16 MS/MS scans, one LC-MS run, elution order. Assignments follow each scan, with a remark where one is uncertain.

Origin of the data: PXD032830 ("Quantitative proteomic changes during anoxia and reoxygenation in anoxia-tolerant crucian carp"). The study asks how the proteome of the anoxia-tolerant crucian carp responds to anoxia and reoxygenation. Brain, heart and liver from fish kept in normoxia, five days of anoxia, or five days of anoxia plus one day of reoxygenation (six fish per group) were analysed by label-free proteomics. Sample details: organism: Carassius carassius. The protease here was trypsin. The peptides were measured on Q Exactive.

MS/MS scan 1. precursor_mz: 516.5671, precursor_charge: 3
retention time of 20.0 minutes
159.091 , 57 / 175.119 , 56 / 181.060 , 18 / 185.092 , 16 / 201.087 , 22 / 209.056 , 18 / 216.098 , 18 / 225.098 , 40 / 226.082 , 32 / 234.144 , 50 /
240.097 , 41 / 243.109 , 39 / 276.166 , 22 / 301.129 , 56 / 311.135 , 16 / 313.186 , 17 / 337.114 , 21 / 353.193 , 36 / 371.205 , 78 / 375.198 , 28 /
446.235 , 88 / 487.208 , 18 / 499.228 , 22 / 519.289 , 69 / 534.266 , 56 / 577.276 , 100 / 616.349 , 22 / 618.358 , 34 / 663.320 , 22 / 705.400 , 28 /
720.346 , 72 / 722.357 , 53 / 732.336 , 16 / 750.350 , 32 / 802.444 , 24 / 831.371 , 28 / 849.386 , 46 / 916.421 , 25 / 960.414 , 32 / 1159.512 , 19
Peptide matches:
  NQQQAEEWYHSK (confidence 0.99)
Formula: C67H94N20O23; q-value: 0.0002; Precursor neutral mass: 1546.679 Da; Order not fixed by the main ion series: N1-Q2, A5-E6, S11-K12
Marked peaks:
m/z 371.205: y3
m/z 720.346: y5
m/z 159.091: imm. W
m/z 301.129: YH internal
m/z 534.266: y4
m/z 234.144: y2
m/z 849.386: y6
m/z 225.098: b2-H2O
m/z 243.109: b2
m/z 353.193: y3-H2O
m/z 960.414: y7-H2O
m/z 226.082: b2-NH3
m/z 831.371: y6-H2O
m/z 201.087: AE internal
m/z 499.228: b4
m/z 1159.512: y9-H2O
m/z 487.208: WYH internal

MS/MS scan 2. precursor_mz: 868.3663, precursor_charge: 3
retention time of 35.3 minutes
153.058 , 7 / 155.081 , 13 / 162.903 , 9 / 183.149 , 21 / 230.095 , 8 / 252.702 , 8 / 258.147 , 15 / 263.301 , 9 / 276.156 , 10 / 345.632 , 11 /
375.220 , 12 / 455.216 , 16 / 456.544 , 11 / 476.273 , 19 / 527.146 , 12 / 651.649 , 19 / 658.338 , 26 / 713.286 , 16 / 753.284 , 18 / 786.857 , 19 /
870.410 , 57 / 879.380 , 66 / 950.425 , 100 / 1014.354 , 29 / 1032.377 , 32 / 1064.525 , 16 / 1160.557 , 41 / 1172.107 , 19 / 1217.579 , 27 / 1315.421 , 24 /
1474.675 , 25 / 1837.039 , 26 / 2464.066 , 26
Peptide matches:
  GGDKEDEDEGPPC(+57.02)GPIAC(+57.02)NETVEK (confidence 0.90)
Formula: C104H163N29O45S2; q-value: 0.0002; Precursor neutral mass: 2602.077 Da; Order not fixed by the main ion series: G1-G10, P12-C13, P15-I16, C18-E20, E23-K24
Marked peaks:
m/z 950.425: y8
m/z 879.380: y7
m/z 1160.557: y10
m/z 1032.377: b10
m/z 1014.354: b10-H2O
m/z 1217.579: y11
m/z 1474.675: y13
m/z 476.273: y4
m/z 713.286: b7-H2O
m/z 258.147: y2-H2O
m/z 155.081: GP internal
m/z 375.220: y3
m/z 276.156: y2

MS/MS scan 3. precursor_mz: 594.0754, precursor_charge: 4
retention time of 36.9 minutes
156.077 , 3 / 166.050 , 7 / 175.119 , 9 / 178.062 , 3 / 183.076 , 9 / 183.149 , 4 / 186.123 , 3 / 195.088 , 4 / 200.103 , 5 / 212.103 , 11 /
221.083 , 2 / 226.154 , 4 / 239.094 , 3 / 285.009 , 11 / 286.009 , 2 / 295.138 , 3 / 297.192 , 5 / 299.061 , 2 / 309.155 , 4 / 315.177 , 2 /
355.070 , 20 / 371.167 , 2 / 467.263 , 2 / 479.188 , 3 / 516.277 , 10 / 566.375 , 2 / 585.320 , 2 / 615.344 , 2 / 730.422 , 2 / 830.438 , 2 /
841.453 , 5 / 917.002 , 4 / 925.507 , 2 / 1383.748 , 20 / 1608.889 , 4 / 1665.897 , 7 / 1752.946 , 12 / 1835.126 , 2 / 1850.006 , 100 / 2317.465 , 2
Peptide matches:
  AQGGPLPSGPKPFAARPTAAASPAR (confidence 0.90)
Formula: C105H169N33O30; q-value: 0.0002; Precursor neutral mass: 2372.272 Da; Order not fixed by the main ion series: A1-Q2, G3-L6, S8-G9, P10-K11, P12-R16, P17-A24
Marked peaks:
m/z 1850.006: y19
m/z 1383.748: y14
m/z 1752.946: y18
m/z 212.103: GGP internal
m/z 183.076: b2-NH3
m/z 175.119: y1
m/z 841.453: y9
m/z 200.103: b2
m/z 1608.889: y16
m/z 226.154: PK internal
m/z 925.507: y19 2+
m/z 467.263: PSGPK internal

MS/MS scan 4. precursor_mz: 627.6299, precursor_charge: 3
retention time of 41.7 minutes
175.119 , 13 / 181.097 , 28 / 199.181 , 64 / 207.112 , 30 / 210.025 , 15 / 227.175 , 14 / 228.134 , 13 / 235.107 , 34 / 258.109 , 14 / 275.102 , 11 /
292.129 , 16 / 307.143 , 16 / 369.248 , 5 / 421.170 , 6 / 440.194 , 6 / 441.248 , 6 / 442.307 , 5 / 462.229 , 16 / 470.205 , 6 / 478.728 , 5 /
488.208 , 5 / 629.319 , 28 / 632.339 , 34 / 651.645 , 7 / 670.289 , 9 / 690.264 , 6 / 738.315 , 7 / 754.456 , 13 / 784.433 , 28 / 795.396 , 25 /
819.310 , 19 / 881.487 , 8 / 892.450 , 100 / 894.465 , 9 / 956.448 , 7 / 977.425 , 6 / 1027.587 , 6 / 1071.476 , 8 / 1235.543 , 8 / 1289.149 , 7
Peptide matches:
  LIYQEYDTGKEAYC(+57.02)K (confidence 0.90)
Formula: C84H125N19O28S; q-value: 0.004; Precursor neutral mass: 1879.868 Da; Order not fixed by the main ion series: Y3-Y6, T8-K10, E11-A12, C14-K15
Marked peaks:
m/z 199.181: a2
m/z 307.143: y2
m/z 227.175: b2
m/z 670.289: y5
m/z 1071.476: y9
m/z 956.448: y8
m/z 421.170: YQE internal
m/z 470.205: y3
m/z 478.728: y8 2+

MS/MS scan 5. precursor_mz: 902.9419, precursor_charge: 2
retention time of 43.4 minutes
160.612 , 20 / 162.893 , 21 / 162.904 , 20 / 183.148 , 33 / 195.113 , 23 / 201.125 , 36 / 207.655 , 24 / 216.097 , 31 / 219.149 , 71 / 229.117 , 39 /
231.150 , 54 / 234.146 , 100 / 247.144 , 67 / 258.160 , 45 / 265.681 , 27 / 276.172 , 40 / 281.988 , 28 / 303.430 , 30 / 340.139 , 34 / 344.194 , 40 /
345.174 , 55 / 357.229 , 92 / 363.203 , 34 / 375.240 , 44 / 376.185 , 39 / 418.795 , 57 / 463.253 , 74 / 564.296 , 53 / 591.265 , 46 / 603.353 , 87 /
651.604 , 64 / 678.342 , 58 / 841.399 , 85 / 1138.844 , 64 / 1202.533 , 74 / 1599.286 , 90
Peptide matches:
  KFVEVMTEYNTTQSK (confidence 0.99)
Formula: C79H125N19O27S; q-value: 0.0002; Precursor neutral mass: 1803.869 Da; Order not fixed by the main ion series: K1-F2, E4-V5, M6-E8, T12-Q13, S14-K15
Marked peaks:
m/z 234.146: y2
m/z 357.229: b3-H2O
m/z 603.353: b5
m/z 841.399: y7
m/z 1202.533: y10
m/z 463.253: y4
m/z 219.149: FV-CO internal
m/z 247.144: FV internal
m/z 678.342: y6
m/z 345.174: y3-NH3
m/z 564.296: y5
m/z 258.160: b2-H2O
m/z 375.240: b3
m/z 344.194: y3-H2O
m/z 276.172: b2
m/z 229.117: VE internal
m/z 376.185: FVE internal
m/z 201.125: VE-CO internal
m/z 216.097: NT internal

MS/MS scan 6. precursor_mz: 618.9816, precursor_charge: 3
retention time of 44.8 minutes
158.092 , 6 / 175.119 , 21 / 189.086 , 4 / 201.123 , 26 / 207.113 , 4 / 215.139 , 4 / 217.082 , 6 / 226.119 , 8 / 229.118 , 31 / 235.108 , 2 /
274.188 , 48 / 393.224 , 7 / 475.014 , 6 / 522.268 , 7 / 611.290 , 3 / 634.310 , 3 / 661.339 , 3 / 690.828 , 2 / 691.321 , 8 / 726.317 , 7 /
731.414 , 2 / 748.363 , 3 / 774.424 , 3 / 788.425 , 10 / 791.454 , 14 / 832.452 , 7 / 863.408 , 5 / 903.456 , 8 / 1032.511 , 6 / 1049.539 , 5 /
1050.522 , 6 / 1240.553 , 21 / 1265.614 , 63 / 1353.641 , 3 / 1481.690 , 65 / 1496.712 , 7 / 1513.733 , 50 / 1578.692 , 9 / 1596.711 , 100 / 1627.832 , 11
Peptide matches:
  VELPQGRGDDTALNDVR (confidence 0.90)
Formula: C76H127N25O29; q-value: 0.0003; Precursor neutral mass: 1853.923 Da; Order not fixed by the main ion series: V1-E2, P4-D9, T11-D15
Marked peaks:
m/z 1513.733: y14
m/z 274.188: y2
m/z 229.118: b2
m/z 201.123: a2
m/z 175.119: y1
m/z 788.425: y7
m/z 903.456: y8
m/z 1496.712: y14-NH3
m/z 158.092: y1-NH3
m/z 748.363: y14-H2O 2+
m/z 611.290: PQGRGD internal
Probably co-isolated: MKDTDSEEEIREAFR [z=3] - y3 393.224, y4 522.268, y6 791.454, y8 1049.539, y10 1265.614, y12 1481.690, y13 1596.711

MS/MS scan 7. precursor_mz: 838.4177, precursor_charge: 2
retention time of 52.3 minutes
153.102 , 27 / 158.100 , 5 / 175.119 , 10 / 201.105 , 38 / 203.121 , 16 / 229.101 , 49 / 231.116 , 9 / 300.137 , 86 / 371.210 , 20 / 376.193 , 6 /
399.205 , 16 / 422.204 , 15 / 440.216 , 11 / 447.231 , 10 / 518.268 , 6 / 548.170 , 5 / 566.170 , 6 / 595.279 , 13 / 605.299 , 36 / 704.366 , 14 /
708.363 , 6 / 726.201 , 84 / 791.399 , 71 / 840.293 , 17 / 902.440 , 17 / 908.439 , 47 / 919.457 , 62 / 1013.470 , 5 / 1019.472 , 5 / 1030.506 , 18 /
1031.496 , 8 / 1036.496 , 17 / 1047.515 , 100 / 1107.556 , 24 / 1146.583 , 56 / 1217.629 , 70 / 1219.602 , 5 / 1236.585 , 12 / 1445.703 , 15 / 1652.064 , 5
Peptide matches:
  MVPMAVQQSVSAANSR (confidence 0.99)
Formula: C68H118N22O23S2; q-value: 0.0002; Precursor neutral mass: 1674.821 Da; Order not fixed by the main ion series: M1-V2, P3-M4, N14-S15
Marked peaks:
m/z 1047.515: y10
m/z 300.137: PMA internal
m/z 791.399: y8
m/z 1217.629: y12
m/z 919.457: y9
m/z 1146.583: y11
m/z 229.101: PM internal
m/z 201.105: PM-CO internal
m/z 605.299: y6
m/z 203.121: a2
m/z 399.205: VPMA internal
m/z 1445.703: y14
m/z 704.366: y7
m/z 447.231: y4
m/z 175.119: y1
m/z 231.116: b2
m/z 518.268: y5
m/z 376.193: y3

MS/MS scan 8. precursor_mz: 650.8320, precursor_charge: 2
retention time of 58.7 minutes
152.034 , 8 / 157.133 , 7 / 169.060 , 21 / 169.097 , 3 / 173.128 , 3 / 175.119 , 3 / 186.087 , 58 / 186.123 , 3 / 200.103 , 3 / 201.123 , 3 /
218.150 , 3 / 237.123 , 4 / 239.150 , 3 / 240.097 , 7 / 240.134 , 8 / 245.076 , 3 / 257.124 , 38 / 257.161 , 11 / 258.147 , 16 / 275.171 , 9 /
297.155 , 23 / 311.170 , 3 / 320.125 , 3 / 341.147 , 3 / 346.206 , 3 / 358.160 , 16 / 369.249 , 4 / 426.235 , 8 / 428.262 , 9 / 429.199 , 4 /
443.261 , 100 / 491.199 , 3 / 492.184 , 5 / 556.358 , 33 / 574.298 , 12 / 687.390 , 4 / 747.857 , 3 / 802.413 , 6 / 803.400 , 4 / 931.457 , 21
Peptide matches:
  GQAIEDLMPAQK (confidence 0.99)
Formula: C55H93N15O19S; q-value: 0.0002; Precursor neutral mass: 1299.649 Da; Order not fixed by the main ion series: G1-Q2, Q11-K12
Marked peaks:
m/z 443.261: y4
m/z 186.087: b2
m/z 257.124: b3
m/z 297.155: PAQ internal
m/z 931.457: y8
m/z 169.060: b2-NH3
m/z 258.147: y2-NH3
m/z 358.160: IED internal
m/z 574.298: y5
m/z 257.161: y2-H2O
m/z 275.171: y2
m/z 426.235: y4-NH3
m/z 240.097: b3-NH3
m/z 802.413: y7
m/z 687.390: y6
m/z 429.199: AIED internal
m/z 346.206: y3
m/z 169.097: PA internal
m/z 245.076: ED internal
m/z 200.103: QA internal

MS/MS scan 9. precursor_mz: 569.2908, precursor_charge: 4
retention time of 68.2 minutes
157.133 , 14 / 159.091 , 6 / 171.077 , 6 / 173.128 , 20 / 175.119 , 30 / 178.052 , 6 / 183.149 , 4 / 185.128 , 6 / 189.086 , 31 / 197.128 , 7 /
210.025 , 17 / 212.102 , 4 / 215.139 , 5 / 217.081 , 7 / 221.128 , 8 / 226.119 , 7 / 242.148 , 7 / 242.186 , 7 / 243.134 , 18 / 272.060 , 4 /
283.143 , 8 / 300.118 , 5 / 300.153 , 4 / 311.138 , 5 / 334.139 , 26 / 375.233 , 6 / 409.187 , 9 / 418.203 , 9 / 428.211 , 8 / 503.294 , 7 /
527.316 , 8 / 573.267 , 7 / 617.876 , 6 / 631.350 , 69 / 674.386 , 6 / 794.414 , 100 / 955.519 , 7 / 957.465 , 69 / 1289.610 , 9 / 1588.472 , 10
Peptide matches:
  DTFGELKVPSDKYYGAQTVR (confidence 0.90)
Formula: C102H156N26O33; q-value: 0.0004; Precursor neutral mass: 2273.134 Da; Order not fixed by the main ion series: D1-T2, F3-K12, G15-A16, T18-V19
Marked peaks:
m/z 794.414: y7
m/z 957.465: y8
m/z 631.350: y6
m/z 189.086: a2
m/z 175.119: y1
m/z 334.139: FGE internal
m/z 243.134: EL internal
m/z 428.211: PSDK internal
m/z 217.081: b2
m/z 242.186: LK internal
m/z 197.128: VP internal
m/z 503.294: y4
m/z 375.233: y3
m/z 300.118: PSD internal
m/z 215.139: EL-CO internal
m/z 300.153: GEL internal

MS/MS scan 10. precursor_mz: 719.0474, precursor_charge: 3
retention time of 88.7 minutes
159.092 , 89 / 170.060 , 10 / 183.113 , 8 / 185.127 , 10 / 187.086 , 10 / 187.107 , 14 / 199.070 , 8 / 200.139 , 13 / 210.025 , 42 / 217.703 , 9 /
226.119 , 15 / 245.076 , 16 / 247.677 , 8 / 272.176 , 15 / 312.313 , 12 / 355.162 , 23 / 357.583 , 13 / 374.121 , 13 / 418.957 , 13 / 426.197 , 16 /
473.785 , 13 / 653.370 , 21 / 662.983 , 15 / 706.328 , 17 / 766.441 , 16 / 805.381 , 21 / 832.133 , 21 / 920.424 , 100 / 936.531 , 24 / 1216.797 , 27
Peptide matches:
  LAVKPQEAVWLDVDEESVK (confidence 0.90)
Formula: C97H155N23O32; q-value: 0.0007; Precursor neutral mass: 2154.120 Da; Order not fixed by the main ion series: L1-A2, V3-E7, A8-V9, W10-L11, D14-K19
Marked peaks:
m/z 920.424: y8
m/z 159.092: imm. W
m/z 936.531: b9
m/z 355.162: PQE internal
m/z 805.381: y7
m/z 706.328: y6
m/z 245.076: DE internal
m/z 766.441: b7
m/z 426.197: PQEA internal
m/z 226.119: PQ internal
m/z 187.107: SV internal
m/z 185.127: b2

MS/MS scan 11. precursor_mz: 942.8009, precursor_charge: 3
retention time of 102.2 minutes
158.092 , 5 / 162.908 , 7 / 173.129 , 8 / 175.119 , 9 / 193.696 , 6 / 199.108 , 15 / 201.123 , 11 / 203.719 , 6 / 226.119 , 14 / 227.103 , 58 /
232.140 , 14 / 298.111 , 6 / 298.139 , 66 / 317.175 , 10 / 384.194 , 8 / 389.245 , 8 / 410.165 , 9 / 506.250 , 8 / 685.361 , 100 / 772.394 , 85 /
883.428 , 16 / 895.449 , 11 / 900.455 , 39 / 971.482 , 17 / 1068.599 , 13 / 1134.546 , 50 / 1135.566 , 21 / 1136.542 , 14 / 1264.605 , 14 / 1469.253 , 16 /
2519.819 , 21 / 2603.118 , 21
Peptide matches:
  SLIDSLHEQASTLPEAYAQSPQVEGR (confidence 0.90)
Formula: C121H192N34O44; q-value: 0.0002; Precursor neutral mass: 2825.381 Da; Order not fixed by the main ion series: S1-L2, I3-E8, Q9-A16, P21-E24
Marked peaks:
m/z 685.361: y6
m/z 772.394: y7
m/z 298.139: PEA internal
m/z 227.103: PE internal
m/z 1134.546: y10
m/z 900.455: y8
m/z 971.482: y9
m/z 883.428: y8-NH3
m/z 199.108: PE-CO internal
m/z 1264.605: b12-H2O
m/z 226.119: PQ internal
m/z 232.140: y2
m/z 201.123: b2
m/z 895.449: b8
m/z 175.119: y1
m/z 173.129: a2
m/z 158.092: y1-NH3

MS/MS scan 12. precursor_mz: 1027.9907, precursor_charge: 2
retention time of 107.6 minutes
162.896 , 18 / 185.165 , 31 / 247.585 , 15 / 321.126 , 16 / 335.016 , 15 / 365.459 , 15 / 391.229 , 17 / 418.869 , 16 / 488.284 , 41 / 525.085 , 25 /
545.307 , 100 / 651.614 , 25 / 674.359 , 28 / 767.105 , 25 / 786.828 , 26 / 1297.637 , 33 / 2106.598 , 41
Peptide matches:
  LVTGSDDAC(+57.02)TTFLEGPPFK (confidence 0.60)
Precursor neutral mass: 2053.967 Da
Marked peaks:
m/z 545.307: y5
m/z 488.284: y4
m/z 185.165: a2
m/z 674.359: y6
m/z 391.229: y3

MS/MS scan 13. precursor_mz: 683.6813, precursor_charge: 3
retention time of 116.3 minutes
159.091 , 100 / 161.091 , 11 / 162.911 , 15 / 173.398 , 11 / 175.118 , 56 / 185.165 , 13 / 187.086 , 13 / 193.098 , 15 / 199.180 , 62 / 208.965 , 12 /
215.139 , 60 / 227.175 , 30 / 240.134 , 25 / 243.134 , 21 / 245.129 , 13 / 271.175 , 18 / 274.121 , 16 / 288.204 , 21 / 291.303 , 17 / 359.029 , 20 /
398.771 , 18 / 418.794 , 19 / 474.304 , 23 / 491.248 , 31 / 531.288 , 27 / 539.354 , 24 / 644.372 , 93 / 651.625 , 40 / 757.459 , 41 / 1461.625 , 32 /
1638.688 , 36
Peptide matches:
  LEGAEKGYEEWLLNEIR (confidence 0.90)
Formula: C92H141N23O30; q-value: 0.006; Precursor neutral mass: 2048.022 Da; Order not fixed by the main ion series: L1-E2, G3-W11, N14-E15
Marked peaks:
m/z 159.091: imm. W
m/z 644.372: y5
m/z 199.180: LL-CO internal
m/z 215.139: a2
m/z 175.118: y1
m/z 757.459: y6
m/z 227.175: LL internal
m/z 531.288: y4
m/z 288.204: y2
m/z 243.134: b2
m/z 271.175: y2-NH3

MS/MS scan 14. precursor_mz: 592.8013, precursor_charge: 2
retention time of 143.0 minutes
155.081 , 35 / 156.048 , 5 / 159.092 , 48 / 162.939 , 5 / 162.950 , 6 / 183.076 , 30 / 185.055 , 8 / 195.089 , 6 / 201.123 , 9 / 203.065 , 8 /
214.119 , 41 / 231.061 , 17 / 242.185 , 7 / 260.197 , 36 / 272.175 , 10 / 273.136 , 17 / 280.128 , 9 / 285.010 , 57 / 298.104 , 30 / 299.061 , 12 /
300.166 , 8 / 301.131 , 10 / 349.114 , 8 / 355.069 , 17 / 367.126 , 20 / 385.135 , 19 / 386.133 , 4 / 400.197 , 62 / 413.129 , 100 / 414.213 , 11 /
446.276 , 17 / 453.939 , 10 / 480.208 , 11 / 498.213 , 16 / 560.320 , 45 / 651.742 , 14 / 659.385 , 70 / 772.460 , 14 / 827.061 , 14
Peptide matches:
  (-17.03)-QADDIVNWLK (confidence 0.99)
Formula: C54H81N13O17; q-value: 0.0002; Precursor neutral mass: 1183.588 Da; Order not fixed by the main ion series: Q1-A2, L9-K10
Marked peaks:
m/z 413.129: b4
m/z 659.385: y5
m/z 400.197: VNW internal
m/z 159.092: imm. W
m/z 560.320: y4
m/z 214.119: VN internal
m/z 260.197: y2
m/z 155.081: a2
m/z 298.104: b3
m/z 183.076: b2
m/z 385.135: a4
m/z 231.061: DD internal
m/z 273.136: NW-CO internal
m/z 446.276: y3
m/z 772.460: y6
m/z 414.213: NWL internal
m/z 301.131: NW internal
m/z 203.065: DD-CO internal
m/z 242.185: y2-H2O

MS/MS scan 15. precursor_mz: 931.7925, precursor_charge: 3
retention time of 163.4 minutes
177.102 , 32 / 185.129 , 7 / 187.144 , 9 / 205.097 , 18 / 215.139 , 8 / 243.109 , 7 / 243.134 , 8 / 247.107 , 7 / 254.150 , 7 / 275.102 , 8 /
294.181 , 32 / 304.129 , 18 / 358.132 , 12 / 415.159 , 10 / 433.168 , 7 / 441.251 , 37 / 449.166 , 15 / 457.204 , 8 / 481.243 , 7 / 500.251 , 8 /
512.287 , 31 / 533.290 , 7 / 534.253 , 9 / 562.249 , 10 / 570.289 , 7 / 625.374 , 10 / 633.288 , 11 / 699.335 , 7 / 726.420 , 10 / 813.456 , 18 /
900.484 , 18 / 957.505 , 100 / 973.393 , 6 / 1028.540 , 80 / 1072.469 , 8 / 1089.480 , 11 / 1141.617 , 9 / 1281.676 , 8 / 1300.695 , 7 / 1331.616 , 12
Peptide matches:
  GFEDLANQDVIEYGTLAGSSTLAFFK (confidence 0.99)
Formula: C127H189N29O42; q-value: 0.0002; Precursor neutral mass: 2792.356 Da; Order not fixed by the main ion series: G1-F2, E3-D4, N7-V10, I11-E12, Y13-T15, F25-K26
Marked peaks:
m/z 957.505: y9
m/z 1028.540: y10
m/z 441.251: y3
m/z 294.181: y2
m/z 177.102: a2
m/z 512.287: y4
m/z 205.097: b2
m/z 900.484: y8
m/z 813.456: y7
m/z 449.166: b4
m/z 1331.616: b12
m/z 1089.480: b10
m/z 633.288: b6
m/z 726.420: y6
m/z 562.249: b5
m/z 625.374: y5
m/z 534.253: a5
m/z 187.144: TL-CO internal
m/z 1141.617: y11
m/z 243.134: IE internal
m/z 1072.469: b10-NH3
m/z 215.139: TL internal
m/z 1281.676: y13-H2O
m/z 457.204: NQDV internal
m/z 243.109: NQ internal
m/z 185.129: LA internal
m/z 973.393: b9-NH3

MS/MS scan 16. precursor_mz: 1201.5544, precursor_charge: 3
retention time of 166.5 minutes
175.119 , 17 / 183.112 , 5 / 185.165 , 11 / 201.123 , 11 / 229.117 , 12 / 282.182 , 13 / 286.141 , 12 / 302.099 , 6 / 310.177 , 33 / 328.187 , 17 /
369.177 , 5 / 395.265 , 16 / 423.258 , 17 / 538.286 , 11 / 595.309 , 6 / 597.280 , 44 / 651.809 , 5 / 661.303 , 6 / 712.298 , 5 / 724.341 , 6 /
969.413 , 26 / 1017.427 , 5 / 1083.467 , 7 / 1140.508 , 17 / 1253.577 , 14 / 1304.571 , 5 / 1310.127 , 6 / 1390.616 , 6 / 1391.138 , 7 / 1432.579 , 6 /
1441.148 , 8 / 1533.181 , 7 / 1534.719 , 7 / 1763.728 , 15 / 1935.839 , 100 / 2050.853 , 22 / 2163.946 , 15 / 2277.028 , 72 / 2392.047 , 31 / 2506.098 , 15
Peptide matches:
  (-17.03)-QVVIDGETC(+57.02)LLDILDTAGQEEYSAMRDQYMR (confidence 0.90)
Formula: C152H240N40O55S3; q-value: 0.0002; Precursor neutral mass: 3601.641 Da; Order not fixed by the main ion series: Q1-V3, T8-L11, T16-A17, G18-R26, Q28-M30
Marked peaks:
m/z 1935.839: y16
m/z 2277.028: y19
m/z 597.280: y4
m/z 310.177: b3
m/z 2392.047: y20
m/z 2050.853: y17
m/z 328.187: VID internal
m/z 175.119: y1
m/z 423.258: b4
m/z 1140.508: y9-NH3
m/z 395.265: a4
m/z 2163.946: y18
m/z 1763.728: y14
m/z 282.182: a3
m/z 286.141: IDG internal
m/z 229.117: ID internal
m/z 201.123: ID-CO internal
m/z 538.286: b5
m/z 1533.181: y26 2+
m/z 595.309: b6
m/z 302.099: DGE internal
m/z 724.341: b7
m/z 1432.579: y11-NH3
m/z 712.298: y5
m/z 1017.427: y17-NH3 2+
m/z 183.112: a2